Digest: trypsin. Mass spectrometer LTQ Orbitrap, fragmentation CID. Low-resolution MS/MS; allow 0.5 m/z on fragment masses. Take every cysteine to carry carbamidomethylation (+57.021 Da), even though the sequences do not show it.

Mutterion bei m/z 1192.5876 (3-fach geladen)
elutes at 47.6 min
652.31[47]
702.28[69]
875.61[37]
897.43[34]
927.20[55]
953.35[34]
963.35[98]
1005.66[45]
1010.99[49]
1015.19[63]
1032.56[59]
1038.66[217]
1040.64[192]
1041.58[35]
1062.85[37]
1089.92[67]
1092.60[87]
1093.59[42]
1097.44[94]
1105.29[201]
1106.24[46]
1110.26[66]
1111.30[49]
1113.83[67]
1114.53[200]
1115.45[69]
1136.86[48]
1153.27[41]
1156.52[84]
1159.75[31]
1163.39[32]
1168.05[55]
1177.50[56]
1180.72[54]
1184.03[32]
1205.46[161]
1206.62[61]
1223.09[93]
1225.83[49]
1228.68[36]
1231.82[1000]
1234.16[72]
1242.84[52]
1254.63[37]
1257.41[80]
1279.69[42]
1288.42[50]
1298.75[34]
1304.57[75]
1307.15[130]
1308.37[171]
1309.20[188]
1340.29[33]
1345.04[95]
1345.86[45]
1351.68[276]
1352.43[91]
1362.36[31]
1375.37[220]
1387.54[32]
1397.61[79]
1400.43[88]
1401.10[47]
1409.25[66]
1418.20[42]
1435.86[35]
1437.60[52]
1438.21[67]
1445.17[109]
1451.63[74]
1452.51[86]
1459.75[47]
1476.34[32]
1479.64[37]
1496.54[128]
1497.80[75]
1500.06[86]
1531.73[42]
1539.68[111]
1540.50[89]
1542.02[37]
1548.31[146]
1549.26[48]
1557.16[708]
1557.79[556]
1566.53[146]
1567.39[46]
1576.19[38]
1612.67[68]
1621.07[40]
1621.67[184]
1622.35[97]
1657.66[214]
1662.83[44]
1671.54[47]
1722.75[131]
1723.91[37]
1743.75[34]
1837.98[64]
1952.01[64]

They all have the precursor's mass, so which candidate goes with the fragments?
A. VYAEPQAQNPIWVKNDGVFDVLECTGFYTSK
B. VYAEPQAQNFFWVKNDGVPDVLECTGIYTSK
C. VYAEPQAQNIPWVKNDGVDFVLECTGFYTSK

Answer: C
Matches among the b and y ions: 30 for A, 11 for B and 34 for C.

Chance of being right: 0.99
Ion assignments:
ion	m/z
y21²⁺	1231.82
y27²⁺	1557.16
y27³⁺	1038.66
y29²⁺	1657.66
y29³⁺	1105.29
b10	1114.53
y18²⁺	1040.64
y28²⁺ or b28²⁺	1621.67
y10	1205.46
y27-H2O²⁺	1548.31
y13	1566.53
y15	1722.75
b23²⁺	1307.15
b13	1496.54
b27²⁺	1539.68
y25²⁺	1445.17
y8	963.35
y23²⁺	1345.04
b10-NH3	1097.44
b12	1397.61
y11	1304.57
y12	1451.63
y6	702.28
b10 isotope	1115.45
y19²⁺	1089.92
y24²⁺	1409.25
y10 isotope	1206.62
b25²⁺	1437.60
y13 isotope	1567.39
b13-NH3	1479.64
y15 isotope	1723.91